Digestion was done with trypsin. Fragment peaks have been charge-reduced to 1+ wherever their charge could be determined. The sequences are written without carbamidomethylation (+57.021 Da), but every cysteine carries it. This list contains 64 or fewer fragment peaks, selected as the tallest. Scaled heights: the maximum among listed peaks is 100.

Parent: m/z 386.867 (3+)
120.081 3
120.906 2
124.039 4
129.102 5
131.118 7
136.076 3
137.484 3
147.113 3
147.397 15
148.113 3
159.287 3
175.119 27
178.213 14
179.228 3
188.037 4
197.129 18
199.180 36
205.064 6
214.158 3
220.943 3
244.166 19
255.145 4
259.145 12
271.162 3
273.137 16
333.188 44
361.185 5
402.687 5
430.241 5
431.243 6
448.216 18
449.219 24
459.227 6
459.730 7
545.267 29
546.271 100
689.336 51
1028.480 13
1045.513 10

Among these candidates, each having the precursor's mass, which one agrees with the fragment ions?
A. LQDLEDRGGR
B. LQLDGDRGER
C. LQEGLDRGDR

Candidate B, LQLDGDRGER. Matched b and y ions by option: 4 for A, 7 for B and 3 for C.

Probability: 99%
Ions assigned: 175.119 (y(1)) | 214.158 (a(2)) | 259.145 (y(4)++) | 361.185 (y(3)) | 402.687 (y(7)++) | 459.227 (y(8)++) | 459.730 (y(8)++ isotope) | 689.336 (y(6)) | 1028.480 (y(9)-NH3) | 1045.513 (y(9))